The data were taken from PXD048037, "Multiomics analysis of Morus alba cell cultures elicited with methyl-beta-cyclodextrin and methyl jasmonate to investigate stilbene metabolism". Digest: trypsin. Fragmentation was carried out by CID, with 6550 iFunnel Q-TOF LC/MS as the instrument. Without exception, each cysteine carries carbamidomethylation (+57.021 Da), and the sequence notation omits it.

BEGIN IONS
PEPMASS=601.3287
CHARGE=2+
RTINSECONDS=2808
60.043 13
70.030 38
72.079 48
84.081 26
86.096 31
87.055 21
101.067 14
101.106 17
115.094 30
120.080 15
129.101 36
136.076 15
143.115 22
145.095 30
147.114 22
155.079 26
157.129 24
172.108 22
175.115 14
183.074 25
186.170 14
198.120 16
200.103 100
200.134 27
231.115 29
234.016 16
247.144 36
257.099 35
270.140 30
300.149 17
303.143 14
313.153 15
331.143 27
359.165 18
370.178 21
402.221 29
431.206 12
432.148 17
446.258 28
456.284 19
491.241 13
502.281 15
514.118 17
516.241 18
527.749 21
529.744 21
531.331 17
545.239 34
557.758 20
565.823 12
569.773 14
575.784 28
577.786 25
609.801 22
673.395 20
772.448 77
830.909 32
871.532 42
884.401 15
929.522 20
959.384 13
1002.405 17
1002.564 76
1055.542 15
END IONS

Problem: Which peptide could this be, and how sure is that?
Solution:
* AQMVVQVEAVK [90%]

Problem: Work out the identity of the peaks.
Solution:
ion	m/z
b2	200.103
y7	772.448
y9	1002.564
imm(V)	72.079
y8	871.532
y1-H2O	129.101
y4	446.258
b3	331.143
imm(K-NH3)	84.081
b2-NH3	183.074
y1	147.114
a2	172.108
y6	673.395
b10	1055.542
a3	303.143
y10++	565.823